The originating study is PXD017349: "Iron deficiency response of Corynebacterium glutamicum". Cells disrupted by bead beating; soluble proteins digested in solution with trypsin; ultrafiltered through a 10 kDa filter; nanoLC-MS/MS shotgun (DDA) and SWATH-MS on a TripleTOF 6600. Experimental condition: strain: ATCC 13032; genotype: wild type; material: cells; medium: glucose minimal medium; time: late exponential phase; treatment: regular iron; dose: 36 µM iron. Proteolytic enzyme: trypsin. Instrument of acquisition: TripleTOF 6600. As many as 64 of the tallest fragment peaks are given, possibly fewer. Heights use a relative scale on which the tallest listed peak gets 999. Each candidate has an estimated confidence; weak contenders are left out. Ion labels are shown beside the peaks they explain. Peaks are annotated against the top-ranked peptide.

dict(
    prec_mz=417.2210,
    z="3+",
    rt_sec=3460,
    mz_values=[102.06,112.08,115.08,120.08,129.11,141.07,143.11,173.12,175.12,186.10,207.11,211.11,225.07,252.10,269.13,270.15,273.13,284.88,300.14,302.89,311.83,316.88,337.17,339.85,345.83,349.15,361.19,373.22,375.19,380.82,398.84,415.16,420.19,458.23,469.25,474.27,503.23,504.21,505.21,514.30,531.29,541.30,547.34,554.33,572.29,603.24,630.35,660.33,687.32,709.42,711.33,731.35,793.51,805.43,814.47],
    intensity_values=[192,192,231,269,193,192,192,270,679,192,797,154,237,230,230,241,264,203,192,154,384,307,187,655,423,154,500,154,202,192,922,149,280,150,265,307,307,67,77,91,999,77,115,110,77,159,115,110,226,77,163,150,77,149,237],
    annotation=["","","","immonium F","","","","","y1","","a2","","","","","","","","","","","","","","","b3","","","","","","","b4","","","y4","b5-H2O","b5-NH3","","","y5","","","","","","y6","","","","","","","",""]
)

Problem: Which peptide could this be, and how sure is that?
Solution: SFNATVVGLADR
Chance of being right: 99%

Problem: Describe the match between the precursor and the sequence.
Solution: The theoretical value, m/z 417.2227, yields a relative error of -4.1 ppm.